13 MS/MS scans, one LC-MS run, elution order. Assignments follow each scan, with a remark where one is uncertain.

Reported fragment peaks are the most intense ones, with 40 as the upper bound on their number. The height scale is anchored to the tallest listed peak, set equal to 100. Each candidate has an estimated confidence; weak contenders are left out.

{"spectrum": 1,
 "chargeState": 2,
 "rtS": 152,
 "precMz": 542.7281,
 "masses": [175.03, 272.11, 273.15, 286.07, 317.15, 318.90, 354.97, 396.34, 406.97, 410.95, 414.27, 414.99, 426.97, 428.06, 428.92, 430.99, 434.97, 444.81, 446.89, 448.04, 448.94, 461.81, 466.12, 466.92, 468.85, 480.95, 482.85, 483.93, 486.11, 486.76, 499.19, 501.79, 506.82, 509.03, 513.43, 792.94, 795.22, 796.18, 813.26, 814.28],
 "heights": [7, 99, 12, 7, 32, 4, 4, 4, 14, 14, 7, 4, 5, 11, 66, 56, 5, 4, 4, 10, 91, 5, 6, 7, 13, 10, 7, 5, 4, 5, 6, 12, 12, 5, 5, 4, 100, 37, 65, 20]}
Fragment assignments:
175.03,y1+
272.11,y2+
795.22,b7-H2O+
796.18,b7-H2O+ isotope
813.26,b7+
814.28,b7+ isotope
Sequence: EPC[Carbamidomethyl]HSSDPR [80%]; alternatively another sequence or form [20%]

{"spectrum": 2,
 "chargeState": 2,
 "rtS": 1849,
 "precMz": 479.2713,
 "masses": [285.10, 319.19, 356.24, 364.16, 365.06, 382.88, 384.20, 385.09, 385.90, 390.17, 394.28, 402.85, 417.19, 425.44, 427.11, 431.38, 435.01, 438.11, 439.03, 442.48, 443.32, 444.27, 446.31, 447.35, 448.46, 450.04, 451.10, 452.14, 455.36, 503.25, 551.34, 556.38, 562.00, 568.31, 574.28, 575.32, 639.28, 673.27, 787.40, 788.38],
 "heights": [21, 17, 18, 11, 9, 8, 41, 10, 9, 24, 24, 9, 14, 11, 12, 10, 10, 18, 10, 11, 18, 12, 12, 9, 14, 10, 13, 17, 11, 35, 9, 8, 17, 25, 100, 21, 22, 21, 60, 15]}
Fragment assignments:
285.10,b3+
356.24,y3-H2O+ or a4+
384.20,b4+
385.09,b4+ isotope
394.28,y7++
503.25,y4+
574.28,y5+
575.32,y5+ isotope
673.27,y6+
787.40,y7+
788.38,y7+ isotope
Sequence: GLNVAEVQK [85%]; alternatively another sequence or form [15%]
PTMs: none
Explained intensity: 49%
Bonds covered: 4 of 8

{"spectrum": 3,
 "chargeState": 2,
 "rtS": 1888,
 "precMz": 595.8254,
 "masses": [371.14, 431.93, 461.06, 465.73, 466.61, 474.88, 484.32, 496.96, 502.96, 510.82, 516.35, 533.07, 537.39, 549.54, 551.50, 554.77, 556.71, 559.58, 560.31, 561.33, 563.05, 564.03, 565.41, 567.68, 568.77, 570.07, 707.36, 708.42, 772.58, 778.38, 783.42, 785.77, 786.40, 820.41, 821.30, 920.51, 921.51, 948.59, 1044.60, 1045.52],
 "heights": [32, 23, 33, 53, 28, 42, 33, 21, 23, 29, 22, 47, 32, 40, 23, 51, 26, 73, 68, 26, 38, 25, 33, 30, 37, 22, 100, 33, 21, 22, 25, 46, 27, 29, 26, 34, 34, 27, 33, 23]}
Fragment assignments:
371.14,b3+
474.88,y8++
484.32,b4+
707.36,y6+
708.42,y6+ isotope
820.41,y7+
948.59,y8+
1044.60,b9+
1045.52,b9+ isotope
Sequence: IEQLSNM[Oxidation]IVK [90%]
PTMs: oxidation on M7
Explained intensity: 25%
Bonds covered: 4 of 9

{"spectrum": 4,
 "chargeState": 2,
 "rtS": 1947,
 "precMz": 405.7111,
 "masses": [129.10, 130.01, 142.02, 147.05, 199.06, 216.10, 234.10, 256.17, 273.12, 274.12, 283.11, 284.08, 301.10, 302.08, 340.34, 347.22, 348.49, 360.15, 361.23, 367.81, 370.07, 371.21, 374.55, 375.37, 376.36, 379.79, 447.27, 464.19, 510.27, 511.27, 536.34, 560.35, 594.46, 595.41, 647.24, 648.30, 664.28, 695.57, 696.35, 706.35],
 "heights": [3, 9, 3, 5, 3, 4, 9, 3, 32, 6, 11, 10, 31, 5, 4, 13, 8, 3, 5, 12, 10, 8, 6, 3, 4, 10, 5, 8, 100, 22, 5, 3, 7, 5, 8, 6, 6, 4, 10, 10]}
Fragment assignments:
129.10,y1-H2O+
130.01,y1-NH3+
147.05,y1+
216.10,y2-H2O+
234.10,y2+
283.11,y5++
347.22,y3+
447.27,b4-NH3+
464.19,b4+
560.35,b5-NH3+
647.24,b6-NH3+
664.28,b6+
696.35,y6+
Sequence: NMFAISK [99%]
PTMs: none
Explained intensity: 23%
Bonds covered: 5 of 6

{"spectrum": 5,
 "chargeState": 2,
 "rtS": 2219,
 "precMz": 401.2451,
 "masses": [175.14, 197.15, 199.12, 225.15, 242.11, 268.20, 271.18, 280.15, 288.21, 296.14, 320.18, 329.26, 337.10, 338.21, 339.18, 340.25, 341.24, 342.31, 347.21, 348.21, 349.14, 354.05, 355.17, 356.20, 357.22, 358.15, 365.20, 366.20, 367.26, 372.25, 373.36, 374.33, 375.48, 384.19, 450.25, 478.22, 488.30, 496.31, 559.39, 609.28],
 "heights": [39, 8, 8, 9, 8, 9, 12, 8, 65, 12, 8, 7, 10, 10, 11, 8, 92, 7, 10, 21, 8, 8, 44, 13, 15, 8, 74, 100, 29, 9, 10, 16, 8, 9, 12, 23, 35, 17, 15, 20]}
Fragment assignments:
175.14,y1+
225.15,b2-H2O+
271.18,y2-NH3+ or y5-H2O++
280.15,y5++
288.21,y2+
296.14,b3-H2O+
488.30,y4+
496.31,b5-H2O+
559.39,y5+
609.28,b6-H2O+
Sequence: ELASLLR [90%]
PTMs: none
Explained intensity: 28%
Bonds covered: 4 of 6

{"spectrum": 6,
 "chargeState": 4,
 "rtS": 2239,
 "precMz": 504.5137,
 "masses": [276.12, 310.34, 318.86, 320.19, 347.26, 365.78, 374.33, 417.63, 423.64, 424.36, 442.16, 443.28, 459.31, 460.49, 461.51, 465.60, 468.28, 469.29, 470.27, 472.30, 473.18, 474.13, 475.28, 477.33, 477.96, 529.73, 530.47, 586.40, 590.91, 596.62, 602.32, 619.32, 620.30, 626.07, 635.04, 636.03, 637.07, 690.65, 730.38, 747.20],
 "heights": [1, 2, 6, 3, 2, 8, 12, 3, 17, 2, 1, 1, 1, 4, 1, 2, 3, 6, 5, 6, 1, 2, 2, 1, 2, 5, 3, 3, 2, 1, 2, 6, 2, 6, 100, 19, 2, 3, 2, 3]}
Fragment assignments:
472.30,b4-NH3+
473.18,b4-NH3+ isotope
590.91,b10++
619.32,b5-NH3+
690.65,y13++
Sequence: VNQFFKTMLASKSAEEGK [85%]; alternatively another sequence or form [15%]
PTMs: none
Explained intensity: 7%
Bonds covered: 2 of 17

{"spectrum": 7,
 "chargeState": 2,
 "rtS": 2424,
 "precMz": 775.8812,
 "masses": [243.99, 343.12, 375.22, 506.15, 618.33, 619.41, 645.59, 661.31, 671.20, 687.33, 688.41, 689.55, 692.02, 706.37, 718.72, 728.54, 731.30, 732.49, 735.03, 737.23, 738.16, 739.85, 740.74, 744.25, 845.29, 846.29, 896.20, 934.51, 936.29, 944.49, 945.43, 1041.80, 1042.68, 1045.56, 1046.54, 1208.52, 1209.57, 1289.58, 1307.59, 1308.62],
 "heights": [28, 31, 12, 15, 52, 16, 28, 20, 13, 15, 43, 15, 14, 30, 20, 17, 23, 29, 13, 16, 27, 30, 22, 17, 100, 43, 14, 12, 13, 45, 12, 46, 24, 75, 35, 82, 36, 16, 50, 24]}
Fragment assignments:
243.99,b2+ or y2+
343.12,b3+
375.22,y3+
506.15,b4+
618.33,y5+
619.41,y5+ isotope
688.41,b6-H2O+
689.55,b6-H2O+ isotope
706.37,b6+
718.72,y12++
731.30,y6+
845.29,y7+
846.29,y7+ isotope
944.49,y8+
945.43,y8+ isotope
1045.56,y9+
1046.54,y9+ isotope
1208.52,y10+
1209.57,y10+ isotope
1289.58,b11-H2O+ or y11-H2O+
1307.59,y11+
1308.62,y11+ isotope
Sequence: DQVYTVNLNEMPK [99%]
PTMs: none
Explained intensity: 68%
Bonds covered: 9 of 12

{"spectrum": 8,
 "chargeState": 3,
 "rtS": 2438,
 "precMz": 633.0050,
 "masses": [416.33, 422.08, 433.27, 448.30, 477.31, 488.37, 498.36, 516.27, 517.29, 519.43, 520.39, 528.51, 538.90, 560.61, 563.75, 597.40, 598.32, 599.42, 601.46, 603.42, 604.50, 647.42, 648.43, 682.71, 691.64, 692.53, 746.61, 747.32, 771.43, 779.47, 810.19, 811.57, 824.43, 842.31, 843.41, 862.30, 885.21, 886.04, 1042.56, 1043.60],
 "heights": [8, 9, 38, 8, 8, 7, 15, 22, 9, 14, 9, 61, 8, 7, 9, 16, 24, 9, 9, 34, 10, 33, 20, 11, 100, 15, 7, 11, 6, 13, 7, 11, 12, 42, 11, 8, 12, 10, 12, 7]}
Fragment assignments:
422.08,b9++
488.37,a5+
498.36,y4-H2O+ or b5-H2O+
516.27,y4+ or b5+
519.43,y9-H2O++
528.51,y9++
563.75,y10++
603.42,y5+
604.50,y5+ isotope
691.64,y13++ or b14++
771.43,b8+
824.43,b9-H2O+
842.31,y16++ or b9+
862.30,b17++
Sequence: TLSDVPSAAPQNLSLEVR [90%]
PTMs: none
Explained intensity: 51%
Bonds covered: 4 of 17

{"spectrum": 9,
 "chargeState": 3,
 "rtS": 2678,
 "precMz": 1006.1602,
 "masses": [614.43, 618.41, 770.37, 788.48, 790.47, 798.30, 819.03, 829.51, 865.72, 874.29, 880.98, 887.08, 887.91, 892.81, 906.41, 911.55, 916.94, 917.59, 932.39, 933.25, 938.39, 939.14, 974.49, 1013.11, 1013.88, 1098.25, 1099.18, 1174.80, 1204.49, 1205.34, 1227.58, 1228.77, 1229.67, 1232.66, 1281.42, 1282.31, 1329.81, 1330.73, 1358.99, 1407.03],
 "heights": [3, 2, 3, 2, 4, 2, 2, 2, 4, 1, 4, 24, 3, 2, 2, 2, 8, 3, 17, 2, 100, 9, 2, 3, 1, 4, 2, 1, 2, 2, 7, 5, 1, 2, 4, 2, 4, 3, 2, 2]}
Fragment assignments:
614.43,y11++
790.47,y15++
887.08,y27+++ or b20-NH3++
932.39,y29-H2O+++
938.39,y29+++
1013.11,y20++
1098.25,y22++
1227.58,y11+
1228.77,y11+ isotope
1281.42,y26++
1329.81,y27++
Sequence: GFPGPPGPDGLPGSM[Oxidation]GPPGTPSVDHGFLVTR [90%]
PTMs: oxidation on M15
Explained intensity: 71%
Bonds covered: 7 of 30

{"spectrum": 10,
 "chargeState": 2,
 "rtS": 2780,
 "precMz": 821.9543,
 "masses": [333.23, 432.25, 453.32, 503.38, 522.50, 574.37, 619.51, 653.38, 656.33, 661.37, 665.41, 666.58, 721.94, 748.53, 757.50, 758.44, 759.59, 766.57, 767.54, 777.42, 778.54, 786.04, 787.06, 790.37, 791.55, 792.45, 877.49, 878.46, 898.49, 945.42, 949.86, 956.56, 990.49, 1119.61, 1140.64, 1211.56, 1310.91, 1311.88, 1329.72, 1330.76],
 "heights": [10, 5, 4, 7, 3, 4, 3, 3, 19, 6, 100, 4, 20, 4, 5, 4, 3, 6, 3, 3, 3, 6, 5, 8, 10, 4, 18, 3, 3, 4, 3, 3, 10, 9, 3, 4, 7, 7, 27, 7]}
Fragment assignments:
333.23,y3+
432.25,y4+
503.38,y5+
574.37,y6+
653.38,b6+
656.33,y13-H2O++
661.37,y7+
665.41,y13++
721.94,y14++
748.53,b7-H2O+
766.57,b7+
767.54,b7+ isotope
790.37,y8+
877.49,y9+
878.46,y9+ isotope
990.49,y10+
1119.61,y11+
1140.64,b11+
1211.56,b12+
1329.72,y13+
1330.76,y13+ isotope
Sequence: SLIPIEISESAAVGTR [99%]
PTMs: none
Explained intensity: 77%
Bonds covered: 11 of 15

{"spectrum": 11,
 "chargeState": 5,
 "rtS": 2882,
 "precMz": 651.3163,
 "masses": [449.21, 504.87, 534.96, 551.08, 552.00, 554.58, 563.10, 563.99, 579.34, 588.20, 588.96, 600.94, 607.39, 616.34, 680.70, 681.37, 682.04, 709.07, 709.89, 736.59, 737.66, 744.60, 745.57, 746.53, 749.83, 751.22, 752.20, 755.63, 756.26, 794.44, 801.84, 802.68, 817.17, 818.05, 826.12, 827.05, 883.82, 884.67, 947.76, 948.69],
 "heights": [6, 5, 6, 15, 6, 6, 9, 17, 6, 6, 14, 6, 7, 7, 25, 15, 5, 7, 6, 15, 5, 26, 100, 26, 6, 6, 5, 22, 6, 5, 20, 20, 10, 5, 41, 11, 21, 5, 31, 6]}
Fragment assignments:
563.99,y10++
680.70,b13++ or y12++
744.60,b14++
745.57,y13++
801.84,y14++
826.12,b15++
883.82,y15++
947.76,y16++
Sequence: AYAANSHQGQM[Oxidation]LAQYIESFTQGSIEAHKR [90%]
PTMs: oxidation on M11
Explained intensity: 50%
Bonds covered: 5 of 28

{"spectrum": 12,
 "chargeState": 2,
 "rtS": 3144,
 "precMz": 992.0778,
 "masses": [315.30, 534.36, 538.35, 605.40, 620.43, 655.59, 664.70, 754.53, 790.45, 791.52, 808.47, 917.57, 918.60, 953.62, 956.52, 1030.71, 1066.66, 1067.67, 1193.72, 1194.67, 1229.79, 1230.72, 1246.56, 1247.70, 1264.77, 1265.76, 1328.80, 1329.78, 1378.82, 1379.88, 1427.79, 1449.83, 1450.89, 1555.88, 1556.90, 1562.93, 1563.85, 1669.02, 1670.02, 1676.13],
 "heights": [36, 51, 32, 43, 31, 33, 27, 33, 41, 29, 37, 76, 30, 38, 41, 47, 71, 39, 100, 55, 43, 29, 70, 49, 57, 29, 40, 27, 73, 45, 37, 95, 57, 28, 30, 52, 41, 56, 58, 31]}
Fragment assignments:
315.30,y3+
534.36,b5+
538.35,y5-H2O+
605.40,b6+
655.59,y6+
754.53,y7+
790.45,b8+
917.57,y8+
918.60,y8+ isotope
953.62,b9+
1030.71,y9+
1066.66,b10+
1067.67,b10+ isotope
1193.72,y10+
1194.67,y10+ isotope
1229.79,b11+
1230.72,b11+ isotope
1264.77,y11+
1265.76,y11+ isotope
1328.80,b12+
1329.78,b12+ isotope
1378.82,y12+
1379.88,y12+ isotope
1427.79,b13+
1449.83,y13+
1450.89,y13+ isotope
1555.88,b14+
1556.90,b14+ isotope
1562.93,y14+
1563.85,y14+ isotope
1669.02,b15+
1670.02,b15+ isotope
1676.13,y15+
Sequence: HGLLLANAYIYVVQLPAK [99%]
PTMs: none
Explained intensity: 85%
Bonds covered: 13 of 17

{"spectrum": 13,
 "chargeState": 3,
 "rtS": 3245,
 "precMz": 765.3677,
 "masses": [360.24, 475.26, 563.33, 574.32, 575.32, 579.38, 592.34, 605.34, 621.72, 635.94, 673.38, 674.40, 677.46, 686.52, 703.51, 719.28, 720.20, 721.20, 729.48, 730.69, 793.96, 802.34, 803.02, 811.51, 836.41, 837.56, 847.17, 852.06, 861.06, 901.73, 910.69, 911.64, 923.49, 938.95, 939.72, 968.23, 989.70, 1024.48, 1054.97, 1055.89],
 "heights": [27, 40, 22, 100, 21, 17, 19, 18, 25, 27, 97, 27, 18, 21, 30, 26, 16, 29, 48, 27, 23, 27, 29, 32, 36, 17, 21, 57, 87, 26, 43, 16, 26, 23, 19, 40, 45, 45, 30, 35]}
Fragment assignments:
360.24,y3+
475.26,y4+
563.33,b5-H2O+
574.32,y5+
575.32,y5+ isotope
579.38,b9++
635.94,b10++
673.38,y6+
674.40,y6+ isotope
686.52,b11++
719.28,y12++
811.51,b13++
836.41,y7+
837.56,y7+ isotope
852.06,b14-H2O++
861.06,b14++
910.69,b15++
923.49,y8+
938.95,y15++
968.23,b16++
989.70,y16++
1024.48,y9+
1054.97,y17++
Sequence: GQMTYLYHYITSYVVDGQR [99%]
PTMs: none
Explained intensity: 68%
Bonds covered: 12 of 18

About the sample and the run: The biological source of the sample is Homo sapiens. The study asks whether senescent human endometrial stromal cells transmit senescence to young cells through secreted factors. Conditioned media from young control cells and from H2O2-induced senescent cells were compared by shotgun secretome proteomics. Digestion: trypsin. The mass spectrometer was LTQ Orbitrap Velos. Fragment m/z values are accurate only to about 0.5.